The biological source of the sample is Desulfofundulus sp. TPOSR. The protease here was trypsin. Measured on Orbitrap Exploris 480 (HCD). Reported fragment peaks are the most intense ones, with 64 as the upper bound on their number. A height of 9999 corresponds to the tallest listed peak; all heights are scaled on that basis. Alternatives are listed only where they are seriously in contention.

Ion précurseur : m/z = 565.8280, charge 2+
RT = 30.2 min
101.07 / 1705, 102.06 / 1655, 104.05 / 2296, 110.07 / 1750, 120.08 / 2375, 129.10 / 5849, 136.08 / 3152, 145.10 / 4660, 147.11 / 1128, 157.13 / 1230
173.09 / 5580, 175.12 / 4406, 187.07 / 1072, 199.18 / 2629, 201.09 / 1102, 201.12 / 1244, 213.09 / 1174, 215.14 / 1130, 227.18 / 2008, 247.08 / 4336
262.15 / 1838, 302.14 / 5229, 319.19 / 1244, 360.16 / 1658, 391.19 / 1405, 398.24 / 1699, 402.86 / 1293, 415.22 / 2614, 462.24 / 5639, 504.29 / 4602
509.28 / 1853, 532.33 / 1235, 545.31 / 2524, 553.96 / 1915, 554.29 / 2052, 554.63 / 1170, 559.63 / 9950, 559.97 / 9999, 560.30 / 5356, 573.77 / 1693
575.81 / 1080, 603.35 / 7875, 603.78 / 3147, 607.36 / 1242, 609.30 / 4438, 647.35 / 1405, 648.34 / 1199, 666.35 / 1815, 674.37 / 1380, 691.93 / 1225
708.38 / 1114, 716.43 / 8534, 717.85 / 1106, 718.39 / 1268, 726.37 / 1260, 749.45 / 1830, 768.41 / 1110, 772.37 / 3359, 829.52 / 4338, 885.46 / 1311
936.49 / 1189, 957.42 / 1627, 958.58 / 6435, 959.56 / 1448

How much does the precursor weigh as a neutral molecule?
1129.641 Da = 2 × (m/z − 1.00728).

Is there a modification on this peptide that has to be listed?
No.

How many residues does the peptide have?
It contains 10 residues.

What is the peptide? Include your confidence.
TAELLVLESR, probability 0.99

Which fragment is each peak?
y6 716.43
y5 603.35
y8 958.58
b2 173.09
b3 302.14
a2 145.10
y4 504.29
y1 175.12
y7 829.52
b4 415.22
y2 262.15
imm(E) 102.06
y3 391.19

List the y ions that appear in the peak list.
y1, y2, y3, y4, y5, y6, y7 and y8.

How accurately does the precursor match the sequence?
The error is +6.3 ppm relative to the theoretical m/z of 565.8244.

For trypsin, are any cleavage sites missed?
Zero.

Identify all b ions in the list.
b2, b3 and b4.